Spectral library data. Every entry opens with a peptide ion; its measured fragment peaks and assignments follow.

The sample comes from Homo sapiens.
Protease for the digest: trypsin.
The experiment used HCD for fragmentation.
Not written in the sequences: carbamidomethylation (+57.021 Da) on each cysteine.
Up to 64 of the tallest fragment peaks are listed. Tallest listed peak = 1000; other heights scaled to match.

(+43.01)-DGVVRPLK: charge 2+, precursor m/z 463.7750
110.0718;122
112.0874;47 <imm(R-NH3)>
118.0501;110
120.0811;125
129.1024;467 <y1-H2O>
130.0865;320 <y1-NH3>
131.0454;280 <a1>
136.0761;80
143.1181;49
147.1129;365 <y1>
157.0970;49 <internal GV>
159.0402;304 <b1>
167.0556;179
168.0563;53
171.1492;52
173.0560;132
173.1288;54
175.1196;105
183.1498;45
216.0615;288 <b2>
222.0826;57
223.0632;61
225.0437;41
226.1183;99
239.1499;112
244.1294;53
256.1770;81 <internal VR>
260.1976;42 <y2>
269.1246;277
270.1056;61
272.1241;57
287.1359;94 <a3>
297.1189;41 <b3-H2O>
315.1304;99 <b3>
356.2477;72 <y6^2>
357.2489;131 <y3>
359.0285;379
360.0288;1000
361.0265;608
384.7583;194 <y7^2>
391.1993;80
412.2676;62 <internal GVVR>
430.0898;254
431.0875;169
442.2727;176
484.3248;137
496.3298;47 <y4-NH3>
513.3510;263 <y4>
521.2759;44
527.2934;45
530.3041;55
570.2999;73 <b5>
594.4099;104
595.3981;126 <y5-NH3>
612.4190;978 <y5>
622.4005;68
640.4197;65
684.3416;76
711.4919;110 <y6>
737.4324;51
752.4464;92 <a7>
768.5096;351 <y7>
780.4359;56 <b7>
781.4036;69
Estimated confidence: 99%

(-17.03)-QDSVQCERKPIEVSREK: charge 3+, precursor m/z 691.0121
159.1134;128
173.8431;85
179.6383;84
227.0668;94 <b2>
228.1338;86 <internal VQ>
231.4463;76
236.4507;80
355.8650;95
367.1611;449
385.1732;253 <a4>
413.1678;143 <b4>
479.2709;487 <y8^2>
518.2773;119
519.2900;131 <y4>
559.3154;105
615.9985;169
618.3613;183 <y5>
621.3702;182 <y10^2>
627.3333;443
648.3068;323
649.3217;406
682.3568;484
682.8399;175
685.0170;186 <prec-H2O^3>
685.3366;505 <prec-NH3^3>
685.8870;151 <y11^2>
686.0094;394
701.8602;168
747.3959;761 <y6>
757.8719;133
765.9032;1000 <y12^2>
821.4284;484 <y13-NH3^2>
829.9388;660 <y13^2>
860.4765;176 <y7>
957.5384;570 <y8>
1105.4528;175
1114.4933;441 <b9>
Estimated confidence: 99%

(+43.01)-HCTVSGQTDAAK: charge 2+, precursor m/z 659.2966
110.0716;1000 <imm(H)>
118.1814;61
129.1023;407 <y1-H2O>
130.0867;131 <y1-NH3>
147.1127;404 <y1>
153.0773;416 <a1>
155.0931;88
164.1546;75
181.0721;357 <b1>
199.4467;55
207.0873;90
218.1501;133 <y2>
250.4123;57
289.1874;127 <y3>
298.0974;294
316.1010;83
334.1148;385
340.6141;55
341.1018;96 <b2>
404.2162;93 <y4>
407.1110;100
425.1277;84
505.2597;79 <y5>
541.2161;67 <b4>
609.6338;64
611.7460;84
615.9678;446
627.0558;62
636.6429;86
637.7938;732
650.3387;70
650.7831;238 <prec-NH3^2>
653.3121;65
690.3361;340 <y7>
777.3741;849 <y8>
866.4324;84
876.4394;595 <y9>
977.4974;520 <y10>
978.4881;214
988.8271;73
1137.5222;460 <y11>
1138.5070;260
Estimated confidence: 99%